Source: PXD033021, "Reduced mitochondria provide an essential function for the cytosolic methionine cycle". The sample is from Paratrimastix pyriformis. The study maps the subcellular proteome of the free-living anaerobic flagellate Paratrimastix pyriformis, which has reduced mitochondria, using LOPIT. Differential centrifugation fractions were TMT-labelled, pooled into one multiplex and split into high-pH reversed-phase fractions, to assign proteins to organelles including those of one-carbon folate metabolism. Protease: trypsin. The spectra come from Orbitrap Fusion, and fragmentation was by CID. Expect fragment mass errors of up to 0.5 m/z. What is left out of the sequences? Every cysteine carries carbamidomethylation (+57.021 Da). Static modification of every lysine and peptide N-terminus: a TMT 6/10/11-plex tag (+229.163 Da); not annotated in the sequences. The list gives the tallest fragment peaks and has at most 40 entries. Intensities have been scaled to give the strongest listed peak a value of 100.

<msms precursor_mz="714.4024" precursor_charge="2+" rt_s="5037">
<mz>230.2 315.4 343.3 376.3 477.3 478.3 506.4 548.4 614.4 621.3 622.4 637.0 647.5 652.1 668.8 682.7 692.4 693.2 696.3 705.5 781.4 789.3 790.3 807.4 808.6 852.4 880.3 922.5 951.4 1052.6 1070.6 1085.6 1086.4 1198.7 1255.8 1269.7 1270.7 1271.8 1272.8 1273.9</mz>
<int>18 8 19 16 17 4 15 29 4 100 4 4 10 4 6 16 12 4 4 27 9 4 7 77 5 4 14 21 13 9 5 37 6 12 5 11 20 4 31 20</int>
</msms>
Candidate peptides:
1) LYDCVATK (confidence 99%)
Calculated monoisotopic mass: 1426.7896 Da; Share of listed intensity explained: 68%; From protein: Dynein heavy chain 2 (PAPYR_7518, A0ABQ8UCZ1); Residues: 2663-2670
Labelled peaks:
343.3: b1
376.3: y1
477.3: y2
506.4: b2
548.4: y3
621.3: b3
622.4: b3 isotope
647.5: y4
705.5: p-H2O++
781.4: b4
789.3: y5-H2O
807.4: y5
852.4: a5
880.3: b5
922.5: y6
951.4: b6
1052.6: b7
1085.6: y7
1086.4: y7 isotope